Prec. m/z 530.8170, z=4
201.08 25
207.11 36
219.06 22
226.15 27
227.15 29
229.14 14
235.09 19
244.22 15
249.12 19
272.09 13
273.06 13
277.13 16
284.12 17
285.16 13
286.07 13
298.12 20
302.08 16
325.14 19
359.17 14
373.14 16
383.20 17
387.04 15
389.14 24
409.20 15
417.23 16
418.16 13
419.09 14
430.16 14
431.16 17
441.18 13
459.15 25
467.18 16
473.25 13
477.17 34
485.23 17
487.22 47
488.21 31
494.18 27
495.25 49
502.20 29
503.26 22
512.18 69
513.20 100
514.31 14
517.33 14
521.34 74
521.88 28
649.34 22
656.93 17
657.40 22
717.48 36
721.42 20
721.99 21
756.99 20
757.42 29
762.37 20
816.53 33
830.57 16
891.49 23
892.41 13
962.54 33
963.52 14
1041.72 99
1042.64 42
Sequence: LLYAFAEATVPKVTVITRK [secure]
Modified residues: none | Error: -0.8 ppm | Bond coverage: 9 of 18 | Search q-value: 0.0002 | Species: Homo sapiens | Observed mass: 2119.239 Da | Order not shown by the fragments: Y3-A4, A8-V10, P11-K12, T14-V15, I16-K19
Matched peaks:
b2 227.15
y4 517.33
y9++ 521.34
y12++ 657.40
y6 717.48
y13++ 721.42
y14++ 757.42
y7 816.53
y15++ 830.57
y9 1041.72
y9 isotope 1042.64

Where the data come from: Sample from Homo sapiens. The sample: strain: HEK293A; material: cells; genotype: co-transfected NTD-RRP1B and CTD-PP1g split TurboID; treatment: biotin labeling; time: 4 h biotin labeling; extract: streptavidin affinity purification, on-bead digestion. Peptides were generated by digestion with trypsin. Fragmentation by HCD; spectra measured on LTQ Orbitrap. Low-resolution MS/MS; allow 0.5 m/z on fragment masses.